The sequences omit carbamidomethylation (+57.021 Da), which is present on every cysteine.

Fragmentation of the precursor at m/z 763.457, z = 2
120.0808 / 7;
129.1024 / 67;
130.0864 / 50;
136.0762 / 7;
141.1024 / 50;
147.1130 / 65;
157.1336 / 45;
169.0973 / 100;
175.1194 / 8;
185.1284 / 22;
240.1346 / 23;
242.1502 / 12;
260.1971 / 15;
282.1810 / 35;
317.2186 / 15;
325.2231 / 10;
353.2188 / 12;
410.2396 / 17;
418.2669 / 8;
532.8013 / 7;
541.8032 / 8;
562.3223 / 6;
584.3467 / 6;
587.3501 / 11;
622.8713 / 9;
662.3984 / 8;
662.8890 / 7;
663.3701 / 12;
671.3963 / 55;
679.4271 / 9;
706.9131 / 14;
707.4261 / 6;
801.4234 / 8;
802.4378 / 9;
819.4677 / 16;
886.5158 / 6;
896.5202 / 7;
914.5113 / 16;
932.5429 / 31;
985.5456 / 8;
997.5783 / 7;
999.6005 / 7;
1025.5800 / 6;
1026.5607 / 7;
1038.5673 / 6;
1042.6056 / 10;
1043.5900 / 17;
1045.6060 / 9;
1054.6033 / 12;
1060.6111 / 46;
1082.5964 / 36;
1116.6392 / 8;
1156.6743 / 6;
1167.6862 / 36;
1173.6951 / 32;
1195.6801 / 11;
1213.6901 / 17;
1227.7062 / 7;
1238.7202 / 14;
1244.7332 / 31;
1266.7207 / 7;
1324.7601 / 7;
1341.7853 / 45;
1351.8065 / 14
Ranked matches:
1. IAPAIQLRTGSTGLK (very high)
Monoisotopic mass: 1524.8988 Da
Matched intensity: 75%
Assignments: 129.10 y1-H2O | 130.09 y1-NH3 | 141.10 internal AP-CO | 147.11 y1 | 157.13 a2 | 169.10 internal AP | 185.13 b2 | 240.13 internal APA | 242.15 internal IQ | 260.20 y2 | 282.18 b3 | 317.22 y3 | 325.22 a4 | 353.22 b4 | 410.24 y8(2+) | 418.27 y4 | 562.32 y6 | 587.35 y11(2+) | 622.87 y12(2+) | 662.89 y13-NH3(2+) | 663.37 y7 | 671.40 y13(2+) | 679.43 internal PAIQLR | 706.91 y14(2+) | 802.44 y8-NH3 | 819.47 y8 | 1042.61 y10-H2O | 1043.59 y10-NH3 | 1060.61 y10 | 1156.67 y11-NH3 | 1173.70 y11 | 1227.71 y12-NH3 | 1238.72 a13 | 1244.73 y12 | 1266.72 b13 | 1324.76 y13-NH3 | 1341.79 y13

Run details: The sample: run type: standard. Peptide fragmentation: HCD. No biological sample was used; the peptides were synthesised.